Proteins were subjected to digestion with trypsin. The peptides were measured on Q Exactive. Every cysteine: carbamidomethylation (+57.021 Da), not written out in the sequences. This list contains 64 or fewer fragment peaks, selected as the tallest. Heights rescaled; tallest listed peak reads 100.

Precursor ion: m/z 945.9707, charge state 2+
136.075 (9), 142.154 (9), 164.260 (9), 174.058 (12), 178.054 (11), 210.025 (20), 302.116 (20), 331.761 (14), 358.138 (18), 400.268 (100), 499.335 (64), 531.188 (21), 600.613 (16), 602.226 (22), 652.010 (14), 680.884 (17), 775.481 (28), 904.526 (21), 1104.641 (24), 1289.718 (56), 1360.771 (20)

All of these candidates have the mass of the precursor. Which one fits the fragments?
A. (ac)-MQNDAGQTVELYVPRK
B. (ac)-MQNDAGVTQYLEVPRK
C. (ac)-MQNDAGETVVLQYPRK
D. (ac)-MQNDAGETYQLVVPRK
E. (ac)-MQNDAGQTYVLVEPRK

A

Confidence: 99%
Fragment matches: 400.268 [y3]; 499.335 [y4]; 1289.718 [y11]; 775.481 [y6]; 1104.641 [y9]; 602.226 [b5]; 904.526 [y7]; 531.188 [b4]; 302.116 [b2]; 1360.771 [y12]; 358.138 [int. QND]; 680.884 [y12^2]; 174.058 [b1]; 136.075 [imm. Y]